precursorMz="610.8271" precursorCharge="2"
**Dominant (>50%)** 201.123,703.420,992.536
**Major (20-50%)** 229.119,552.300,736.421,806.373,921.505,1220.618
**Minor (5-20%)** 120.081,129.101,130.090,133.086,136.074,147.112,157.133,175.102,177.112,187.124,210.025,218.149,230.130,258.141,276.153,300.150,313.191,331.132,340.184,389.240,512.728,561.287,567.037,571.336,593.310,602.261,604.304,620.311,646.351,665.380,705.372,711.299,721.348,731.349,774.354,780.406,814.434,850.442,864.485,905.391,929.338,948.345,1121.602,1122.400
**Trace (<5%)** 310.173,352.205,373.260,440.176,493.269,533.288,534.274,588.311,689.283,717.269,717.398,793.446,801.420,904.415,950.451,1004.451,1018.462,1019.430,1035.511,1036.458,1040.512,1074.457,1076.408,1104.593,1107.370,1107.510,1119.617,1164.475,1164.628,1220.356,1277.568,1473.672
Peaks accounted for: 147.112 = y1 +K | 276.153 = y2 +E | 389.240 = y3 +I | 552.300 = y4 +Y | 665.380 = y5 +I | 736.421 = y6 +A | 864.485 = y7 +Q | 921.505 = y8 +G | 992.536 = y9 +A | 1121.602 = y10 +E | 561.287 = y10 2+ | 229.119 = b2 +VE | 300.150 = b3 +A | 129.101 = y1-H2O | 258.141 = y2-H2O | 201.123 = a2 | 136.074 = imm. Y
Possible identities:
1) VEAGQAIYIEK 99%
Chemical formula: C55H89N13O18; Precursor mass error: -4.3 ppm; Cleavages seen: 10 of 10; Taxon: Bacillus thuringiensis; Residues whose order the peaks leave open: none

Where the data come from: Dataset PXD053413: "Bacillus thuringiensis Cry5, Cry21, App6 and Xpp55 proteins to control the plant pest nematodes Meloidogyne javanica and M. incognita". Taxon: Bacillus thuringiensis. The study tested the toxicity of Bacillus thuringiensis crystal proteins (Cry5, Cry21, App6, Xpp55) against the root-knot nematodes Meloidogyne javanica and M. incognita, in vitro and in planta with wild Bt strains. A single proteomic run was acquired, probably to identify the crystal proteins of a Bt strain. Proteolysis was carried out with trypsin. Source instrument: TripleTOF 6600.